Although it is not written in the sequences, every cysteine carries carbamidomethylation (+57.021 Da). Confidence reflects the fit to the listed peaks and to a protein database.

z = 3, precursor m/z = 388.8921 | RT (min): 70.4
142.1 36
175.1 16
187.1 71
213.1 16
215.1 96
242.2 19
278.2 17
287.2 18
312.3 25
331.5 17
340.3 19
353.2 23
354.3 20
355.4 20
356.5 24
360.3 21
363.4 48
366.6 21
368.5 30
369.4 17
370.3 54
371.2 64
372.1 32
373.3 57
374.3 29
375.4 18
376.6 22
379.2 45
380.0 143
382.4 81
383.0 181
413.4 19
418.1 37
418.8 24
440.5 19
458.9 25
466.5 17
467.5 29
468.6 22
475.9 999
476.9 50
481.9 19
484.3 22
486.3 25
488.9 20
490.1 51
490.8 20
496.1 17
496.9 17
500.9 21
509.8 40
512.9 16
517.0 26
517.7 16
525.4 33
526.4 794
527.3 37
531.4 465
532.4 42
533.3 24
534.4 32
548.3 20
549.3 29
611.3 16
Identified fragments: 215.1 b2; 373.3 y3; 383.0 precursor-H2O 3+; 475.9 y8 2+; 486.3 y4; 526.4 y9 2+
Best hit: LTDVLHLPEK (prob. 0.99)
Modifications: none
Elemental formula: C53H89N13O16
Calculated mass: 1163.6550 Da
Precursor error: -0.5 ppm
Neutral mass: 1163.654 Da
Stretches of unproven order: D3-H6, P8-K10

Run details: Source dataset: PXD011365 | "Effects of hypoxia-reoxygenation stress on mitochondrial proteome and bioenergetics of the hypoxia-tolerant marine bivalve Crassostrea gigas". The material is from Magallana gigas. The sample: material: gill mitochondria; extract: phosphoprotein-enriched mitochondrial proteins. Enzyme: trypsin. The method of fragmentation was CID. Fragments were measured at unit resolution, so match them within 0.5 m/z.